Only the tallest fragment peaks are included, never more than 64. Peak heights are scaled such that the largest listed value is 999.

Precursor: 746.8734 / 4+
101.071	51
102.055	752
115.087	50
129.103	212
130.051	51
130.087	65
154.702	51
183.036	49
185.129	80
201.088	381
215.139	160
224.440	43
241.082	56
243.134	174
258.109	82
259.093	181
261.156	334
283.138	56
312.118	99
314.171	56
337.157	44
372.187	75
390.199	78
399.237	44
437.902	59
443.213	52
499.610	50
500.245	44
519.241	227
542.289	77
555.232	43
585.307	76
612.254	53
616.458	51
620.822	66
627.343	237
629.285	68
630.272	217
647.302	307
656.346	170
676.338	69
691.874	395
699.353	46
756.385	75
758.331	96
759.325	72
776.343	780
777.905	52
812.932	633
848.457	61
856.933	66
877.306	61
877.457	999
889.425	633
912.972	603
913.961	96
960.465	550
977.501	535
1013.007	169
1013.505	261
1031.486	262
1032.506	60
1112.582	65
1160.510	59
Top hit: RLEVEKDELQAALEEAEAALEQEENK (firm)
Modifications: none
Formula: C125H206N34O50
Calculated mass: 2983.4622 Da
Mass error: +0.8 ppm
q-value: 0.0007
From protein: Myosin heavy chain, muscle (ANN_16030, A0ABQ8SHU0)
Residues: 2216-2241
Protein's organism: Periplaneta americana
Neutral mass: 2983.464 Da
Assignments:
ion	m/z
Q immonium	101.071
E immonium	102.055
y1-H2O	129.103
y1-NH3	130.087
internal-AL	185.129
internal-EA	201.088
internal-LE-CO	215.139
internal-EE-H2O	241.082
internal-LE	243.134
internal-EQ	258.109
internal-EE	259.093
y2	261.156
b5++	314.171
y3-H2O	372.187
y3	390.199
b3	399.237
b11+++	437.902
internal-ALEE	443.213
y4	519.241
b14+++	542.289
b15+++	585.307
b10++	620.822
b5	627.343
y5-H2O	629.285
y5-NH3	630.272
y5	647.302
b11++	656.346
b12++	691.874
b19+++	699.353
y6-H2O	758.331
y6-NH3	759.325
y6	776.343
b14++	812.932
b15++	877.457
y7	889.425
b16++	912.972
y8	960.465
b17++	977.501
b18++	1013.007
y9-H2O	1013.505
y9	1031.486
b9	1112.582

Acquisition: The biological source of the sample is Periplaneta americana. Proteome of brain tissue from American cockroaches killed by exposure to a commercial pesticide (Laxman Rekha) was profiled to identify proteins expressed under pesticide stress. A single pooled brain lysate from treated insects was analysed. Sample conditions: material: brain tissue; treatment: commercial pesticide (Laxman Rekha). Protease for the digest: trypsin. These are HCD spectra acquired on Q Exactive.